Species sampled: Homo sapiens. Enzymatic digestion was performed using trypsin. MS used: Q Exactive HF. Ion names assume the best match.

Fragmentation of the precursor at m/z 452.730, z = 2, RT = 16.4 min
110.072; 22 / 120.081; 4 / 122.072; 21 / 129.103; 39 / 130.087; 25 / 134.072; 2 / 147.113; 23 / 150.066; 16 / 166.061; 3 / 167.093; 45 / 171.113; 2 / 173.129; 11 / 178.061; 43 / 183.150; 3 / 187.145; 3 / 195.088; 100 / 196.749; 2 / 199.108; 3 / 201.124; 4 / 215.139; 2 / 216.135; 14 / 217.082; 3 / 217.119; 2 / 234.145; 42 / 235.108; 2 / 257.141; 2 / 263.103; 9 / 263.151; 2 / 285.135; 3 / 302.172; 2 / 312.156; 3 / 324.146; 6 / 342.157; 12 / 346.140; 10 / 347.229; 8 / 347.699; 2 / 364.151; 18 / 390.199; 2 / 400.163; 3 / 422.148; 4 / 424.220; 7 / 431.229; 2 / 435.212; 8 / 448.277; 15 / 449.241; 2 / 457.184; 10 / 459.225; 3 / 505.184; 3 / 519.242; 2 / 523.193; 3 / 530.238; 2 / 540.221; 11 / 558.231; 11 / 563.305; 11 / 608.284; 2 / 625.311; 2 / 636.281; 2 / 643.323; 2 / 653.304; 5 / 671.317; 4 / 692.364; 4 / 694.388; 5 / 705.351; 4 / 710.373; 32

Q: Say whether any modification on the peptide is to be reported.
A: No, there is none to report.

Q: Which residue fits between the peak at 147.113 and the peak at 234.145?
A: The peaks are 87.032 apart, matching serine (S) with residue mass 87.032.

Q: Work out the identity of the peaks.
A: 147.113: y1, 234.145: y2, 347.229: y3, 448.277: y4, 563.305: y5, 710.373: y6, 424.220: y7²⁺, 195.088: b2, 342.157: b3, 457.184: b4, 558.231: b5, 671.317: b6, 129.103: y1-H2O, 130.087: y1-NH3, 216.135: y2-H2O, 217.119: y2-NH3, 692.364: y6-H2O, 324.146: b3-H2O, 540.221: b5-H2O, 653.304: b6-H2O, 167.093: a2, 530.238: a5, 643.323: a6, 173.129: internal LS-CO, 187.145: internal TL-CO, 201.124: internal LS, 215.139: internal TL, 217.082: internal DT, 235.108: internal FD-CO, 257.141: internal HF-CO, 263.103: internal FD, 285.135: internal HF, 302.172: internal TLS, 346.140: internal FDT-H2O, 364.151: internal FDT, 400.163: internal HFD, 110.072: Imm-H, 120.081: Imm-F

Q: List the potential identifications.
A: GHFDTLSK
ID confidence: 0.99

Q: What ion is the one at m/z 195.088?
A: For m/z 195.088, the assignment is b2: the first 2 residues (GH), charge 1+.

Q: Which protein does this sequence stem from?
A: Protein S100-A12 (S100A12, P80511), residues 23 to 30.

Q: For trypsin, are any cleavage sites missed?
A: Missed cleavages: none.